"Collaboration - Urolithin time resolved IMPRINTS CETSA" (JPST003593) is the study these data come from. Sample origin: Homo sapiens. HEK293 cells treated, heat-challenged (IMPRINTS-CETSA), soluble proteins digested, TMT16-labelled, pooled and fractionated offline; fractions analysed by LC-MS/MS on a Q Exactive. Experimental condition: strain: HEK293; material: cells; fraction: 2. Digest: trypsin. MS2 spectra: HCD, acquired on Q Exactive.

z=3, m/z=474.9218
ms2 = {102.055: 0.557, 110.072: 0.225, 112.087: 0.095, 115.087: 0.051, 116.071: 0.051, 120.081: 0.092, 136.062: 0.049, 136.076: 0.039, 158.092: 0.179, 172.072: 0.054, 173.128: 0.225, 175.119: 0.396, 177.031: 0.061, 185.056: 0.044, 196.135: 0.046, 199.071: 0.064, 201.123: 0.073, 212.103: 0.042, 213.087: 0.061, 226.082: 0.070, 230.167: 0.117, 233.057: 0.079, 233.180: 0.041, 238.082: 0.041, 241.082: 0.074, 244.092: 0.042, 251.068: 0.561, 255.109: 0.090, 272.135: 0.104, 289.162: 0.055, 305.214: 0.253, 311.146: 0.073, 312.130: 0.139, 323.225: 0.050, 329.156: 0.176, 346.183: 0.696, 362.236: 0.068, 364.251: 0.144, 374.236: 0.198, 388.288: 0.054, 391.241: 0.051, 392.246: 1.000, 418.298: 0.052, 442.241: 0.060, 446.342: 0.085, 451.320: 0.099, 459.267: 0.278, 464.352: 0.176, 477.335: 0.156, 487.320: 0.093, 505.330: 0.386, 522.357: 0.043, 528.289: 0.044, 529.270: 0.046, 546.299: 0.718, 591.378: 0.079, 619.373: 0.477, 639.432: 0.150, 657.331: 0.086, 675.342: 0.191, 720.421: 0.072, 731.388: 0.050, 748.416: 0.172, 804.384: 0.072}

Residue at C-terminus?
Arginine, written R.

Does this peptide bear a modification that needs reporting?
Modified: yes (a TMTpro tag on the N-terminus).

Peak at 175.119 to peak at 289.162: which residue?
The difference is 114.043, which corresponds to asparagine (N), residue mass 114.043.

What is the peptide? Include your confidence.
[TMTpro]-SLNEESLGNR
How sure: 99%

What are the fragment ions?
392.246 b1, 546.299 y5, 346.183 y3, 102.055 imm. E, 619.373 b3, 175.119 y1, 505.330 b2, 459.267 y4, 305.214 whole tag, 173.128 internal SL-CO, 675.342 y6, 158.092 y1-NH3, 329.156 y3-NH3, 748.416 b4, 477.335 a2, 364.251 a1, 272.135 y2-NH3, 112.087 imm. R-NH3, 487.320 b2-H2O, 657.331 y6-H2O, 591.378 a3, 201.123 internal SL, 720.421 a4, 804.384 y7, 226.082 internal NE-H2O, 442.241 y4-NH3, 289.162 y2, 172.072 internal GN, 731.388 b4-NH3, 529.270 y5-NH3, 528.289 y5-H2O, 244.092 internal NE

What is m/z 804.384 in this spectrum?
mz=804.384; ion=y7; description=the last 7 residues (EESLGNR), charge 1+

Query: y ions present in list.
y1, y2, y3, y4, y5, y6 and y7.